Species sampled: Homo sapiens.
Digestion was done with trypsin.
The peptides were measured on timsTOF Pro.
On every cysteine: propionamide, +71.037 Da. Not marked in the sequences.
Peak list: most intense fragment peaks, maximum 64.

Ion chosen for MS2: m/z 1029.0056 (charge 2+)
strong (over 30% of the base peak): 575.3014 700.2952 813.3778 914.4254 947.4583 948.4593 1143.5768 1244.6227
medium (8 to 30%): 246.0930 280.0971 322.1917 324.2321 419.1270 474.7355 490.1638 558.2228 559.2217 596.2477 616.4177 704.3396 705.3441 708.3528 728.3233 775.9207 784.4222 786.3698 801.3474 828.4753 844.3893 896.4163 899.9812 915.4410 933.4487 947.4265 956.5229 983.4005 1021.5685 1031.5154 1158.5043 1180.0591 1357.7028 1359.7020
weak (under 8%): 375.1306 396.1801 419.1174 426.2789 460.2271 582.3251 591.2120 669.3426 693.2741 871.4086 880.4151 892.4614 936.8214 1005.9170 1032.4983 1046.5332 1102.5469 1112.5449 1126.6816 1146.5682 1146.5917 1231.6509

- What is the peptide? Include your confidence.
  ACEDPLITPVPTSENPFR (99%)

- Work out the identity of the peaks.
  246.0930 = b(2) | 322.1917 = y(2) | 375.1306 = b(3) | 490.1638 = b(4) | 700.2952 = b(6) | 775.9207 = y(14)-NH3 2+ | 784.4222 = y(14) 2+ | 813.3778 = b(7) | 896.4163 = b(8)-H2O | 914.4254 = b(8) | 947.4583 = y(8) | 948.4593 = y(8) iso1 | 1046.5332 = y(9) | 1143.5768 = y(10) | 1244.6227 = y(11) | 1357.7028 = y(12)

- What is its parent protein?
  Guanine nucleotide-binding protein G(I)/G(S)/G(O) subunit gamma-3 (GNG3, P63215), residues 49 to 66.

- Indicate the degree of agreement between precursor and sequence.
  The m/z calculates to 1029.0040, so the error is +1.5 ppm.